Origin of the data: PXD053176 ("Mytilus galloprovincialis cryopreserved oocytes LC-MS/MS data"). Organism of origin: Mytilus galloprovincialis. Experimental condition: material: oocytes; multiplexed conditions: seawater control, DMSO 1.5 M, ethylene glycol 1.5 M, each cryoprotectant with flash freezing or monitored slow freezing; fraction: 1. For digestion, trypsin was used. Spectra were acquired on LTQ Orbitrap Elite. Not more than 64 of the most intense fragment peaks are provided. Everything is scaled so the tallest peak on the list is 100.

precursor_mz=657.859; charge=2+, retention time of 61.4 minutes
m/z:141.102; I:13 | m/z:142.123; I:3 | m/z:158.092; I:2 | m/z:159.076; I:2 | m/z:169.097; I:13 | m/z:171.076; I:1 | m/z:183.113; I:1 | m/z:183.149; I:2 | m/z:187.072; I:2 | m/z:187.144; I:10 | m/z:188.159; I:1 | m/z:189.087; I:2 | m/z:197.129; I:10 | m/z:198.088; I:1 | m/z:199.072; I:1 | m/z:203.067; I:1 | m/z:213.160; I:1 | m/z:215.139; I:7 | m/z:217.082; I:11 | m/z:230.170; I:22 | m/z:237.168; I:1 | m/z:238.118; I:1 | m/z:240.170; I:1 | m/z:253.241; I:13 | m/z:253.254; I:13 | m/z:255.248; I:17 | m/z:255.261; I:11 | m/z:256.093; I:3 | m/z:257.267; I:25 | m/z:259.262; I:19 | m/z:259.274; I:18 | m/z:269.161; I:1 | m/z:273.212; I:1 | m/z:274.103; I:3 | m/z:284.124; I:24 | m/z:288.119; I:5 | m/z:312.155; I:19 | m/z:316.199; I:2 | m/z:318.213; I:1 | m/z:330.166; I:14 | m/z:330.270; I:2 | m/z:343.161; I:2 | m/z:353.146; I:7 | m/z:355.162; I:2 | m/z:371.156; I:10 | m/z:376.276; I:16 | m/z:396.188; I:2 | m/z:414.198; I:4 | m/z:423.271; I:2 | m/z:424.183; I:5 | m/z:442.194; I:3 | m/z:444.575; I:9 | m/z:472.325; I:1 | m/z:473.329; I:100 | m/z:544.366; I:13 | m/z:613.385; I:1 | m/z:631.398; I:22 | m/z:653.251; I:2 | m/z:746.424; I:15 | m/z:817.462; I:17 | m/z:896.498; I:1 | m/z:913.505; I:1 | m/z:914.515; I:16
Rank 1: ITDAPADSAPK(tmt)
Confidence in the match: 99%
Modifications: a TMT 6/10/11-plex tag on K11 | Matched intensity: 69% | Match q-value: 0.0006 | Species: Mytilus galloprovincialis | Measured neutral mass: 1313.703 Da | Order taken from the database: I1-T2
Explained peaks: {"141.102": "int. AP-CO", "159.076": "int. SA", "169.097": "int. AP", "187.072": "int. DA", "187.144": "a2", "189.087": "int. TD-CO", "197.129": "b2-H2O", "199.072": "int. TD-H2O", "203.067": "int. DS", "215.139": "b2", "217.082": "int. TD", "230.170": "cleaved tag", "256.093": "int. ADS-H2O", "274.103": "int. ADS", "284.124": "int. DAP", "288.119": "int. TDA", "312.155": "b3-H2O", "330.166": "b3", "355.162": "int. DAPA", "371.156": "int. PADS", "376.276": "y1", "442.194": "int. PADSA", "473.329": "y2", "544.366": "y3", "613.385": "y4-H2O", "631.398": "y4", "746.424": "y5", "817.462": "y6", "896.498": "y7-H2O", "914.515": "y7"}